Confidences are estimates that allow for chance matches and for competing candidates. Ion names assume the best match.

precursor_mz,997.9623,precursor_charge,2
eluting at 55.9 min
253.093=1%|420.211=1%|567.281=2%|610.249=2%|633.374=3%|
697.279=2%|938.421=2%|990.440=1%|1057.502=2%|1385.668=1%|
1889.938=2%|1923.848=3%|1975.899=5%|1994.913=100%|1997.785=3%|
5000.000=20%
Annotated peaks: y4 = 420.211, y5 = 567.281, y9 = 1057.502, y12 = 1385.668, b2 = 253.093, b5 = 610.249, b6 = 697.279, b8 = 938.421, precursor = 1994.913
Sequence: HDLEDSLQAQQYFSDAK (highly likely)
PTMs: none | Molecular formula: C86H127N23O32 | Monoisotopic mass: 1993.9017 Da | Precursor mass error: +4.2 ppm | Matched intensity: 76% | Bond coverage: 6 of 16 | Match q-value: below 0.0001 | Measured neutral mass: 1993.910 Da

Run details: The sample is from Adineta vaga. Digestion protease: trypsin. Spectra were acquired on timsTOF Pro.